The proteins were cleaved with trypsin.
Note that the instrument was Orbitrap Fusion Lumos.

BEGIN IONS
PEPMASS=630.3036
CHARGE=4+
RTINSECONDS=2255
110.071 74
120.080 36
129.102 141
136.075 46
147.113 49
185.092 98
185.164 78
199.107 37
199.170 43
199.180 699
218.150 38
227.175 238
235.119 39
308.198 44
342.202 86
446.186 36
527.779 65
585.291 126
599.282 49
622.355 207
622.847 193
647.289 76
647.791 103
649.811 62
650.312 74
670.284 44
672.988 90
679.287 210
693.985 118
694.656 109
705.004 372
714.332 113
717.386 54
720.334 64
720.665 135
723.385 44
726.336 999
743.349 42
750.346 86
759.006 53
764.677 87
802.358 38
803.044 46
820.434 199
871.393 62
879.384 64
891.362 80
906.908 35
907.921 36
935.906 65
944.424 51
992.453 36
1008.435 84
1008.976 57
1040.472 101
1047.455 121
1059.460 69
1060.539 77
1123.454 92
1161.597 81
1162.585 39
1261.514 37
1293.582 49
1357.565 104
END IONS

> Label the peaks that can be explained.
110.071 → Imm-H
120.080 → Imm-F
129.102 → y1-18
147.113 → y1
199.180 → a2
218.150 → y2
227.175 → b2
235.119 → internal-PH
308.198 → internal-PPL
342.202 → b3
647.289 → y12-64^2
647.791 → y12-64^2 13C
670.284 → y12-18^2
679.287 → y12^2
693.985 → y18^3
723.385 → internal-PLHEFV
726.336 → y19^3
750.346 → y7
764.677 → y20^3
802.358 → y14^2
879.384 → y8
1008.435 → y9
1040.472 → y18^2
1059.460 → y10-64
1123.454 → y10
1357.565 → y12

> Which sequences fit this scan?
LLDPPLHEFVPHDEEGQEAM[Oxidation]AK, probability 99%